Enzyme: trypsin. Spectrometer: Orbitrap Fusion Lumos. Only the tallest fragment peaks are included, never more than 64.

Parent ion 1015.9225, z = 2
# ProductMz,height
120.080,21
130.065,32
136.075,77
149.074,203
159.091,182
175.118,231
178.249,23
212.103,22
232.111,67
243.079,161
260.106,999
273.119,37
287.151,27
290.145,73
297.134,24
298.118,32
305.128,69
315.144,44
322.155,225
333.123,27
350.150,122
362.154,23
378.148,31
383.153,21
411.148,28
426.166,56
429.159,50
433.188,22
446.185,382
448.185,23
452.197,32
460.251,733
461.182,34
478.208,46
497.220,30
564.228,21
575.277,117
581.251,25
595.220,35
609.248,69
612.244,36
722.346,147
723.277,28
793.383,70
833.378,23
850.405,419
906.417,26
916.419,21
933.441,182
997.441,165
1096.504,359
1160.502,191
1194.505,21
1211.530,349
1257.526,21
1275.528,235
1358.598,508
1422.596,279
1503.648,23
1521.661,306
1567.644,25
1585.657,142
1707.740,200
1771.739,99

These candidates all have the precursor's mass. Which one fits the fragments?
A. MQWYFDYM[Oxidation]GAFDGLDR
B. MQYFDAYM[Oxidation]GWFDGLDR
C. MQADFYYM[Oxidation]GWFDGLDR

A. Matched b and y fragment ions: 16 for A, 8 for B and 9 for C.

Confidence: 0.99
Fragment ions: 260.106 b2; 460.251 y4; 1358.598 y12-CH4SO; 850.405 y8; 446.185 b3; 1096.504 y10-CH4SO; 1211.530 y11-CH4SO; 1521.661 y13-CH4SO; 1422.596 y12; 1275.528 y11; 175.118 y1; 322.155 internal WY-CO; 1707.740 y14-CH4SO; 1160.502 y10; 933.441 y9-CH4SO; 159.091 immonium W; 997.441 y9; 243.079 b2-NH3; 722.346 y6; 1585.657 y13; 350.150 internal WY; 575.277 y5; 1771.739 y14; 136.075 immonium Y; 290.145 y2; 793.383 y7; 609.248 b4; 232.111 a2; 426.166 internal YFD; 429.159 b3-NH3; 478.208 internal QWY; 315.144 internal QW; 273.119 y2-NH3; 612.244 internal WYFD; 497.220 internal WYF; 287.151 internal QW-CO; 1567.644 y13-H2O; 581.251 a4; 833.378 y8-NH3; 1257.526 y11-H2O; 120.080 immonium F